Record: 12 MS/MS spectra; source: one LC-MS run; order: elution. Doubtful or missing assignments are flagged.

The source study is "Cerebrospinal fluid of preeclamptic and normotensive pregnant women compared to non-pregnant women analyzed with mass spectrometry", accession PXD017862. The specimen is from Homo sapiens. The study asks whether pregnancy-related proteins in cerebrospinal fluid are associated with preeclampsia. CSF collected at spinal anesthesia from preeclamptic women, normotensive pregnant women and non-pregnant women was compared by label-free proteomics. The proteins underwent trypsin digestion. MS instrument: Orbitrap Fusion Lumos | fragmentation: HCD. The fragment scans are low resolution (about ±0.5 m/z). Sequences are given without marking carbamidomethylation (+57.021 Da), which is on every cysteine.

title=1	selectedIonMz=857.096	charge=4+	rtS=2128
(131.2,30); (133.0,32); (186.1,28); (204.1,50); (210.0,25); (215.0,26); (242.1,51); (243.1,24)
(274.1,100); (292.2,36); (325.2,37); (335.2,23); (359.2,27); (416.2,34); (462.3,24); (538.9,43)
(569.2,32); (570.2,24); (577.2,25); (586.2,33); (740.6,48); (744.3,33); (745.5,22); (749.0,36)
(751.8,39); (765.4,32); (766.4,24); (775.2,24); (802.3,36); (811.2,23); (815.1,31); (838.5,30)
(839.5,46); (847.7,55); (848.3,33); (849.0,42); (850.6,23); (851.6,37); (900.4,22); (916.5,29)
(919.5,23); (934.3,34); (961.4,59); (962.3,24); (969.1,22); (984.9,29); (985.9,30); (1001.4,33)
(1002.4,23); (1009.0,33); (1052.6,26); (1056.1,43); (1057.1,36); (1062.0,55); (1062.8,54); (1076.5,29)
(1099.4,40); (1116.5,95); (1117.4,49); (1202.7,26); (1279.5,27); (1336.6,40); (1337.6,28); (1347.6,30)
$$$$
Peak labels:
| m/z | ion |
|---|---|
| 335.2 | y(2) |
| 586.2 | y(4) |
| 744.3 | y(6) |
| 916.5 | y(8) |
| 1076.5 | y(9) |
| 538.9 | y(9)²⁺ |
| 775.2 | y(13)²⁺ |
| 839.5 | y(14)²⁺ |
| 919.5 | y(15)²⁺ |
| 969.1 | y(16)²⁺ |
| 1202.7 | y(20)²⁺ |
| 802.3 | y(20)³⁺ |
| 961.4 | y(24)³⁺ |
| 984.9 | y(25)³⁺ |
| 1062.0 | y(27)³⁺ |
| 242.1 | b(2) |
Putative IDs:
#1 IQCAAGYEQSEHNVCQ(+0.98)DIDECTAGTHNCR isolated at M+1	moderate
#2 IQ(+0.98)CAAGYEQSEHNVCQ(+0.98)DIDECTAGTHNCR	very weak
#3 IQCAAGYEQ(+0.98)SEHNVCQ(+0.98)DIDECTAGTHNCR	very weak

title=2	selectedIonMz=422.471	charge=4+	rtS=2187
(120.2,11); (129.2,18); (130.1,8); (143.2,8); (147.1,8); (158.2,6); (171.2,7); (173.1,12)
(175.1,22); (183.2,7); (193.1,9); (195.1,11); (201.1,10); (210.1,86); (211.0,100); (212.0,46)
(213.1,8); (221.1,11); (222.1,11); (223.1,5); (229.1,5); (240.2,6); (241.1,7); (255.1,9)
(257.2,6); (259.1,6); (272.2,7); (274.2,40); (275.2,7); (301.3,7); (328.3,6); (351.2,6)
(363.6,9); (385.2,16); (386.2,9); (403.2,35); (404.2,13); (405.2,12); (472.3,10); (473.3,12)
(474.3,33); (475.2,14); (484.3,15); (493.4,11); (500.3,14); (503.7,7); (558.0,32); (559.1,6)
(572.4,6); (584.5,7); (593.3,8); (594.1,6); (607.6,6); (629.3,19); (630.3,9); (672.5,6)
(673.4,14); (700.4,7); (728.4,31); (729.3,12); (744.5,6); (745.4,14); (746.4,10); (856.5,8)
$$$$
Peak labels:
| m/z | ion |
|---|---|
| 175.1 | y(1) |
| 274.2 | y(2) |
| 403.2 | y(3) |
| 474.3 | y(4) |
| 272.2 | b(2) |
| 385.2 | b(3) |
| 193.1 | b(3)²⁺ |
| 500.3 | b(4) |
| 629.3 | b(5) |
| 728.4 | b(6) |
| 856.5 | b(7) |
| 493.4 | b(8)²⁺ |
| 558.0 | b(9)²⁺ |
| 158.2 | y(1)-NH3 |
| 257.2 | y(2)-NH3 |
| 255.1 | b(2)-NH3 |
| 484.3 | b(8)-H2O²⁺ |
| 404.2 | y(3) 13C |
| 475.2 | y(4) 13C |
| 630.3 | b(5) 13C |
| 729.3 | b(6) 13C |
Putative IDs:
#1 DRLDEVKEQ(+0.98)VAEVR	strong

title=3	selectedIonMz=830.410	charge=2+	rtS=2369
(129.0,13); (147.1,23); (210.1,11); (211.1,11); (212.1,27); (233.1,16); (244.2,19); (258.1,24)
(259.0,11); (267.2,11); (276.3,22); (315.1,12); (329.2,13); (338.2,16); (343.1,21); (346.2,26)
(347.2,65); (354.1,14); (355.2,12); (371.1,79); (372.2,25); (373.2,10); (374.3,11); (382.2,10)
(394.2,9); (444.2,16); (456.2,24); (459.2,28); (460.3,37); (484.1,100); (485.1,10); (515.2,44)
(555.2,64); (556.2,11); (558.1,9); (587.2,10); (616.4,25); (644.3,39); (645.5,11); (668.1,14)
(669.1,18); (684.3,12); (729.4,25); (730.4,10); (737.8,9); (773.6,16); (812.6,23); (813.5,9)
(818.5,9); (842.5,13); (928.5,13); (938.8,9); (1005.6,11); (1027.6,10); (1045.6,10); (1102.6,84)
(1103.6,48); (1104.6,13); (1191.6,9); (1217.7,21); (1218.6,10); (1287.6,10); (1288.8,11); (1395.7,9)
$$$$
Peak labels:
| m/z | ion |
|---|---|
| 147.1 | y(1) |
| 244.2 | y(2) |
| 444.2 | y(4) |
| 616.4 | y(6) |
| 1045.6 | y(10) |
| 1102.6 | y(11) |
| 1287.6 | y(13) |
| 644.3 | y(13)²⁺ |
| 558.1 | b(5) |
| 129.0 | y(1)-H2O |
| 587.2 | a(6) |
| 1027.6 | b(10)-NH3 or y(10)-H2O |
| 1103.6 | y(11) 13C |
Putative IDs:
#1 LCVGQGDTRGDGSLPK	moderate

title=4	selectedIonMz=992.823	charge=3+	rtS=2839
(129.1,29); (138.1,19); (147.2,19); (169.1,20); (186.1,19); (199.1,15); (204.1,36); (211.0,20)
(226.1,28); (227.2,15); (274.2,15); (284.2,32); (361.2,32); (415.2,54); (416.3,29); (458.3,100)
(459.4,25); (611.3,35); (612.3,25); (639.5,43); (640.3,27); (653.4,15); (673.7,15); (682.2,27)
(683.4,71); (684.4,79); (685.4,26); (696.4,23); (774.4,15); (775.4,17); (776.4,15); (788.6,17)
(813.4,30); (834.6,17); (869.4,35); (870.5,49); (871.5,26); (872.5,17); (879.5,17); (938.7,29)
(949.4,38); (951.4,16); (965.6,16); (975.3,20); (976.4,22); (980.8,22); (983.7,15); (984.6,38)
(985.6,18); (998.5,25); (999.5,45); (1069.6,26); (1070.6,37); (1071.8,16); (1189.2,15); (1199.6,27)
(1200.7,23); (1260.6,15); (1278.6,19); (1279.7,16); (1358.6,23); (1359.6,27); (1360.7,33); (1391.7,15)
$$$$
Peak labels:
| m/z | ion |
|---|---|
| 147.2 | y(1) |
| 361.2 | y(3) |
| 458.3 | y(4) |
| 684.4 | y(6) |
| 813.4 | y(7) |
| 870.5 | y(8) |
| 999.5 | y(9) |
| 1070.6 | y(10) |
| 1199.6 | y(11) |
| 1359.6 | y(12) |
| 226.1 | b(2) |
| 774.4 | b(7) |
| 1278.6 | b(13) |
| 1391.7 | b(14) |
| 696.4 | b(14)²⁺ |
| 129.1 | y(1)-H2O |
| 611.3 | b(6) or b(12)²⁺ |
| 459.4 | y(4) 13C |
| 685.4 | y(6) 13C |
| 871.5 | y(8) 13C |
| 1071.8 | y(10) 13C |
| 1200.7 | y(11) 13C |
| 1279.7 | b(13) 13C |
Putative IDs:
#1 KPQSAVYSTGSN(+0.98)GILLCEAEGEPQ(+0.98)PTIK	moderate
#2 KPQ(+0.98)SAVYSTGSNGILLCEAEGEPQ(+0.98)PTIK	very weak
Same sequence; the site is what is uncertain.

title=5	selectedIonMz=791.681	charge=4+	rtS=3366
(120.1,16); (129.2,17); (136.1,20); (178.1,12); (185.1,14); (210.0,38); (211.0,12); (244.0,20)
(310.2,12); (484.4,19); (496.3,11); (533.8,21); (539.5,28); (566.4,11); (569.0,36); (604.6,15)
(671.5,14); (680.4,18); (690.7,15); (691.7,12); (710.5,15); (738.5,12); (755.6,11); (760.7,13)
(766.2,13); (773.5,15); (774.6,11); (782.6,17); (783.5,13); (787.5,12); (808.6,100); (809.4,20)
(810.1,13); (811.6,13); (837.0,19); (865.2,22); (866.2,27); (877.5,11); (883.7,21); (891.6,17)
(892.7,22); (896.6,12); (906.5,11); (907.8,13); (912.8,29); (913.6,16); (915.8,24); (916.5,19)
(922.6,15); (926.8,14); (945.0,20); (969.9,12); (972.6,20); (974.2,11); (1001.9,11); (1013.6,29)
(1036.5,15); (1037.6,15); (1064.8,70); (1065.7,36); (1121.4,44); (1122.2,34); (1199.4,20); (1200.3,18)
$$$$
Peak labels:
| m/z | ion |
|---|---|
| 808.6 | y(13)²⁺ |
| 915.8 | y(15)²⁺ |
| 1036.5 | y(18)²⁺ |
| 1064.8 | y(19)²⁺ |
| 1121.4 | y(20)²⁺ |
| 1199.4 | y(22)²⁺ |
| 912.8 | y(25)³⁺ |
| 185.1 | b(2) |
| 922.6 | b(10) |
| 738.5 | a(8) |
| 136.1 | imm. Y |
Putative IDs:
#1 IAGDAPLQGVLGGALTIPCHVHYLRPPPSR isolated at M+1	very weak

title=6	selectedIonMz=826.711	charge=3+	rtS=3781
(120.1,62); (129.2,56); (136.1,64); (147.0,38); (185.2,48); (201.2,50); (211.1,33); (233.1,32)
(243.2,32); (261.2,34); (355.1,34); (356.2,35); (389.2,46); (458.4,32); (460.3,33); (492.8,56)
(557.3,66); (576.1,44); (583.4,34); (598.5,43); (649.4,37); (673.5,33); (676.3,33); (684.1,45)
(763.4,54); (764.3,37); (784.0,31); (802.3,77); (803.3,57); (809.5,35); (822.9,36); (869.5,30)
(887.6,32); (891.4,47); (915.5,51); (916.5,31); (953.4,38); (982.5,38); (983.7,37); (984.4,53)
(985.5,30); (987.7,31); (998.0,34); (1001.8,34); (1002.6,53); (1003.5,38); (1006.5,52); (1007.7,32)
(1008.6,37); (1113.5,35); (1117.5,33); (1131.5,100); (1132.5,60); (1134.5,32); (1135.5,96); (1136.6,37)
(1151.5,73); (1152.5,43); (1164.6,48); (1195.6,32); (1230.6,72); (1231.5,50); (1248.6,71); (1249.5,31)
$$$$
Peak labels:
| m/z | ion |
|---|---|
| 147.0 | y(1) |
| 389.2 | y(3) |
| 460.3 | y(4) |
| 676.3 | y(6) |
| 763.4 | y(7) |
| 891.4 | y(8) |
| 1006.5 | y(9) |
| 1135.5 | y(10) |
| 1248.6 | y(11) |
| 802.3 | b(7) |
| 915.5 | b(8) |
| 458.4 | b(8)²⁺ |
| 1131.5 | b(10) |
| 1230.6 | b(11) |
| 984.4 | b(9)-H2O |
| 1113.5 | b(10)-H2O |
| 120.1 | imm. F |
| 916.5 | b(8) 13C |
| 985.5 | b(9)-H2O 13C |
| 1007.7 | y(9) 13C |
| 1132.5 | b(10) 13C |
| 1136.6 | y(10) 13C |
| 1231.5 | b(11) 13C |
| 1249.5 | y(11) 13C |
Putative IDs:
#1 HSGFEDELSEVLEN(+0.98)QSSQ(+0.98)AELK	moderate
#2 HSGFEDELSEVLENQ(+0.98)SSQ(+0.98)AELK	very weak
Same sequence; the site is what is uncertain.

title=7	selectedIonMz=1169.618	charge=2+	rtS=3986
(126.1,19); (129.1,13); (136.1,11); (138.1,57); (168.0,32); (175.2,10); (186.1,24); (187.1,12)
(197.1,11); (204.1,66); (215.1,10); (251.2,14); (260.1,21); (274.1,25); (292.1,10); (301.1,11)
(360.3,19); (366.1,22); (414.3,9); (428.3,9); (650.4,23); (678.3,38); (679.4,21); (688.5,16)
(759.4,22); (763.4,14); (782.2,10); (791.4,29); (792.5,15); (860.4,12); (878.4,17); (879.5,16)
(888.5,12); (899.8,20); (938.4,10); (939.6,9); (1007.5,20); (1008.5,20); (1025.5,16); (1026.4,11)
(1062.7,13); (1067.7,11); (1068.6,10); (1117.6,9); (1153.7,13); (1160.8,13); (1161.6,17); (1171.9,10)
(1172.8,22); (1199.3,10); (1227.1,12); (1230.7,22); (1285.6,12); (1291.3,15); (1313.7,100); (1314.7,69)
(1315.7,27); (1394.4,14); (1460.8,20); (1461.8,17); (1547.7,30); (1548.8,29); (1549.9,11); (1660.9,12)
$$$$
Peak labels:
| m/z | ion |
|---|---|
| 175.2 | y(1) |
| 688.5 | y(6) |
| 759.4 | y(7) |
| 888.5 | y(8) |
| 1313.7 | y(12) |
| 1460.8 | y(13) |
| 1547.7 | y(14) |
| 1660.9 | y(15) |
| 1062.7 | y(18)²⁺ |
| 215.1 | b(2) |
| 678.3 | b(5) |
| 791.4 | b(6) |
| 878.4 | b(7) |
| 1025.5 | b(8) |
| 197.1 | b(2)-H2O |
| 360.3 | b(3)-H2O |
| 860.4 | b(7)-H2O |
| 1007.5 | b(8)-H2O |
| 650.4 | a(5) |
| 763.4 | a(6) |
| 1160.8 | prec-H2O²⁺ |
| 136.1 | imm. Y |
| 679.4 | b(5) 13C |
| 792.5 | b(6) 13C |
| 1026.4 | b(8) 13C |
| 1314.7 | y(12) 13C |
| 1461.8 | y(13) 13C |
| 1548.8 | y(14) 13C |
Putative IDs:
#1 ITYYHLSFPTNIQ(+0.98)APAVVFR	very strong

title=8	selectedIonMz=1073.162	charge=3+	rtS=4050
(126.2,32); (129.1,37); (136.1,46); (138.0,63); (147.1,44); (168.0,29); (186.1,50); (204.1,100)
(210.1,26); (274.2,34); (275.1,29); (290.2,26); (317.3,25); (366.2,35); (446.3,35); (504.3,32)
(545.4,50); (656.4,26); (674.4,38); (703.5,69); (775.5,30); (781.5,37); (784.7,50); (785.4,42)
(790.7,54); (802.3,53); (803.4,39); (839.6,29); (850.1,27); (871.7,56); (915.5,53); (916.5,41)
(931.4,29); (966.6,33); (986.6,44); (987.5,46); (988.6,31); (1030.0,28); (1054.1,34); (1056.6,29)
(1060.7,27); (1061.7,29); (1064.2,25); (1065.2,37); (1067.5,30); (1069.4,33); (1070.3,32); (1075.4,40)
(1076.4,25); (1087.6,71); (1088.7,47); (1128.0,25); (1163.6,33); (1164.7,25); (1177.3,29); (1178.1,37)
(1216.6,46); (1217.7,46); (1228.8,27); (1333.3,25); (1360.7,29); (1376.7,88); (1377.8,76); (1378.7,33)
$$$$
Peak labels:
| m/z | ion |
|---|---|
| 147.1 | y(1) |
| 317.3 | y(3) |
| 446.3 | y(4) |
| 545.4 | y(5) |
| 674.4 | y(6) |
| 802.3 | y(7) |
| 915.5 | y(8) |
| 986.6 | y(9) |
| 1087.6 | y(10) |
| 1216.6 | y(11) |
| 1376.7 | y(12) |
| 871.7 | b(16)²⁺ |
| 129.1 | y(1)-H2O |
| 656.4 | y(6)-H2O |
| 1056.6 | b(19)-H2O²⁺ |
| 136.1 | imm. Y |
| 1088.7 | y(10) 13C |
| 1377.8 | y(12) 13C |
Putative IDs:
#1 SSPSFSSLHYQDAGNYVCETALQEVEGLK isolated at M+1	weak
#2 SSPSFSSLHYQ(+0.98)DAGNYVCETALQEVEGLK	very weak
#3 SSPSFSSLHYQDAGN(+0.98)YVCETALQEVEGLK	very weak

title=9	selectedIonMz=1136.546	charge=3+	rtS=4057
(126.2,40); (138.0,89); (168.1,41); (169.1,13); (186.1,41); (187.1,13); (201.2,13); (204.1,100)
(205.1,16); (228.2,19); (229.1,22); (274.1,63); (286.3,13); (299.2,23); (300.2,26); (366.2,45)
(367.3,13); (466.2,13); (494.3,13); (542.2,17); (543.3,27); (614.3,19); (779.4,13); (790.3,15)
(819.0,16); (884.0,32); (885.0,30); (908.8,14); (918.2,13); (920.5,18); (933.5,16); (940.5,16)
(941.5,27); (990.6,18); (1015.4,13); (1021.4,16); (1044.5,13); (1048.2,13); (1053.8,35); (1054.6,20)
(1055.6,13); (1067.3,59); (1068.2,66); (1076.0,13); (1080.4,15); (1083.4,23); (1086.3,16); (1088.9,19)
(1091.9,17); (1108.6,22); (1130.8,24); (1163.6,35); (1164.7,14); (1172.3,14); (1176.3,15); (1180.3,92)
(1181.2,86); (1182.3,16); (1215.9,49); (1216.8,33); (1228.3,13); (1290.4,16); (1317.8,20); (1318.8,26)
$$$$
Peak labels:
| m/z | ion |
|---|---|
| 274.1 | y(2) |
| 543.3 | y(5) |
| 614.3 | y(6) |
| 941.5 | y(9) |
| 819.0 | y(16)²⁺ |
| 1067.3 | y(21)²⁺ |
| 1180.3 | y(23)²⁺ |
| 1215.9 | y(24)²⁺ |
| 228.2 | b(2) |
| 299.2 | b(3) |
Putative IDs:
#1 VQALNDMGFAPEPAVVMGHSGEDLPMVAPGN(+0.98)VR isolated at M+1	moderate

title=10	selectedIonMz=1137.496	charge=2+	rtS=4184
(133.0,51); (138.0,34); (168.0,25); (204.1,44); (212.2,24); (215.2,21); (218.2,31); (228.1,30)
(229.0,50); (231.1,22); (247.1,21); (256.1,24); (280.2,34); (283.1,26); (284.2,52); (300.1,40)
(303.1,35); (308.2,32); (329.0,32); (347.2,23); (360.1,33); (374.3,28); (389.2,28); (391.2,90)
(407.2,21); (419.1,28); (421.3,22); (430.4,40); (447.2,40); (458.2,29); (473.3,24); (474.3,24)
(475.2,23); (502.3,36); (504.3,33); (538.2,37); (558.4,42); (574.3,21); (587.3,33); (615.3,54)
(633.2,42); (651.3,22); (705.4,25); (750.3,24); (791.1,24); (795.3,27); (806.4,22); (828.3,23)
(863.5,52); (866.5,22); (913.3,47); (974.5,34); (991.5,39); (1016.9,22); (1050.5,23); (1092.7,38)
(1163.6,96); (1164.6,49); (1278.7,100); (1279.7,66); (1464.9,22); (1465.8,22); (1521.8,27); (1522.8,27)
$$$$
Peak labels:
| m/z | ion |
|---|---|
| 247.1 | y(2) |
| 407.2 | y(3) |
| 750.3 | y(7) |
| 913.3 | y(8) |
| 303.1 | b(3) |
| 374.3 | b(4) |
| 502.3 | b(5) |
| 615.3 | b(6) |
| 991.5 | b(9) |
| 229.0 | y(2)-H2O |
| 389.2 | y(3)-H2O |
| 574.3 | y(5)-H2O |
| 974.5 | b(9)-NH3 |
| 587.3 | a(6) |
Putative IDs:
#1 AACAQLNDFLQEYGTQGCQ(+0.98)V	strong

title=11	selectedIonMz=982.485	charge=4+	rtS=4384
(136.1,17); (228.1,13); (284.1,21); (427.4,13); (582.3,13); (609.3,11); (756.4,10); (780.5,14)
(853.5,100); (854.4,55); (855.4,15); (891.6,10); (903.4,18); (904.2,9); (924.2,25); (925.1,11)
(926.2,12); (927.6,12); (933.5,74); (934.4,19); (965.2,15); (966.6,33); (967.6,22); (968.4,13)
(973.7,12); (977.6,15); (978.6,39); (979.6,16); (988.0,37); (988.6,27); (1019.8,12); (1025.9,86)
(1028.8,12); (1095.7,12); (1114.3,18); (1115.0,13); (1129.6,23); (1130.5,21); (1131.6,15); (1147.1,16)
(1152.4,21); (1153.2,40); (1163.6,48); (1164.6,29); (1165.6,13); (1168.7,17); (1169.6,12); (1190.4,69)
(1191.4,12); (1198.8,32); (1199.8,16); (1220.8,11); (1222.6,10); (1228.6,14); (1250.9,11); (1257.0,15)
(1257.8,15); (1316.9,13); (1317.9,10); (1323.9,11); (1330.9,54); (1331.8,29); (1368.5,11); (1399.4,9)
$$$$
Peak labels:
| m/z | ion |
|---|---|
| 609.3 | y(5) |
| 756.4 | y(6) |
| 853.5 | y(7) |
| 427.4 | y(7)²⁺ |
| 966.6 | y(8) |
| 1129.6 | y(9) |
| 903.4 | y(21)³⁺ |
| 1114.3 | y(26)³⁺ |
| 1152.4 | y(27)³⁺ |
| 1257.0 | y(30)³⁺ |
| 1028.8 | b(17)²⁺ |
| 1198.8 | b(20)²⁺ |
| 1330.9 | b(22)²⁺ |
| 1399.4 | b(23)²⁺ |
| 933.5 | b(23)³⁺ |
| 988.0 | b(24)³⁺ |
| 228.1 | b(3)-H2O |
| 1190.4 | y(28)³⁺ or b(20)-NH3²⁺ |
| 136.1 | imm. Y |
| 854.4 | y(7) 13C |
| 967.6 | y(8) 13C |
Putative IDs:
#1 ASSIIDELFQDRFFTREPQDTYHYLPFSLPHR isolated at M+1	very weak
#2 ASSIIDELFQ(+0.98)DRFFTREPQDTYHYLPFSLPHR	very weak
#3 ASSIIDELFQDRFFTREPQ(+0.98)DTYHYLPFSLPHR	very weak

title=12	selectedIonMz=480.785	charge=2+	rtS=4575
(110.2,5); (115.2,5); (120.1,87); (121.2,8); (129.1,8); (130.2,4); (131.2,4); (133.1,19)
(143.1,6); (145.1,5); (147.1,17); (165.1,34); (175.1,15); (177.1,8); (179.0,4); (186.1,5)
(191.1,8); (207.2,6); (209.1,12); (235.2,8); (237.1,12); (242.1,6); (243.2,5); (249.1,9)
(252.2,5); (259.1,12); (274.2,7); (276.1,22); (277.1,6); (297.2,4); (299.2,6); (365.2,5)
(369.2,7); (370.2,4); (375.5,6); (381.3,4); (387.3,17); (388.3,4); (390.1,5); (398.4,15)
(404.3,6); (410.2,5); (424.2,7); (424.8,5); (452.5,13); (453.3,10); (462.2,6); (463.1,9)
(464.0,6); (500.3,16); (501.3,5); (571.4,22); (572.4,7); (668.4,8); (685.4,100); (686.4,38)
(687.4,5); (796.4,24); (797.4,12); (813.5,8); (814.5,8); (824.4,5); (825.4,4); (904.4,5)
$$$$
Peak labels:
| m/z | ion |
|---|---|
| 147.1 | y(1) |
| 388.3 | y(3) |
| 685.4 | y(6) |
| 145.1 | b(2) |
| 274.2 | b(3) |
| 387.3 | b(4) |
| 500.3 | b(5) |
| 571.4 | b(6) |
| 129.1 | y(1)-H2O |
| 668.4 | y(6)-NH3 |
| 796.4 | y(7)-H2O |
| 369.2 | b(4)-H2O |
| 501.3 | b(5) 13C |
| 686.4 | y(6) 13C |
| 797.4 | y(7)-H2O 13C |
Putative IDs:
#1 SGELLALQK isolated at M+2	strong